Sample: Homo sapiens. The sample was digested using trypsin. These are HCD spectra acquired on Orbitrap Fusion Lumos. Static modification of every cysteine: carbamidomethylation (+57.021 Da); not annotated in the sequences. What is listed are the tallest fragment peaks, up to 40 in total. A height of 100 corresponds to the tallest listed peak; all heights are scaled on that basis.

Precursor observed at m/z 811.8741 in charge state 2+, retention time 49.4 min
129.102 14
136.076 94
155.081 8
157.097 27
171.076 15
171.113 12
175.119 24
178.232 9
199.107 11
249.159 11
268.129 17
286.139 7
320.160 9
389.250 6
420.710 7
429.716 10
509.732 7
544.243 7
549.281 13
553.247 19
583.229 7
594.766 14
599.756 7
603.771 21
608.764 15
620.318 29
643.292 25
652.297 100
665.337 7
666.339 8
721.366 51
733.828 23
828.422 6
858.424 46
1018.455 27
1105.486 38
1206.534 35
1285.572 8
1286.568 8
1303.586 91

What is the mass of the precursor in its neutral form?
Evaluating 2 × (m/z − 1.00728) gives 1621.734 Da.

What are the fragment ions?
175.119 y1 +R, 389.250 y3 +TL, 549.281 y4 +C, 620.318 y5 +A, 721.366 y6 +T, 858.424 y7 +H, 429.716 y7^2, 1018.455 y8 +C, 509.732 y8^2, 1105.486 y9 +S, 553.247 y9^2, 1206.534 y10 +T, 603.771 y10^2, 1303.586 y11 +P, 652.297 y11^2, 733.828 y12^2 +Y, 157.097 b1 +(+43.01)-L, 320.160 b2 +Y, 420.710 y7-H2O^2, 544.243 y9-H2O^2, 594.766 y10-H2O^2, 1285.572 y11-H2O, 1286.568 y11-NH3, 643.292 y11-H2O^2, 129.102 a1, 171.113 int PT-CO, 199.107 int PT, 268.129 int PTS-H2O, 286.139 int PTS, 583.229 int PTSCH, 136.076 Imm-Y

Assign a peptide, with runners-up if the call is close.
(+43.01)-LYPTSCHTACTLR
Conf.: good

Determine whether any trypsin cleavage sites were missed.
No, none.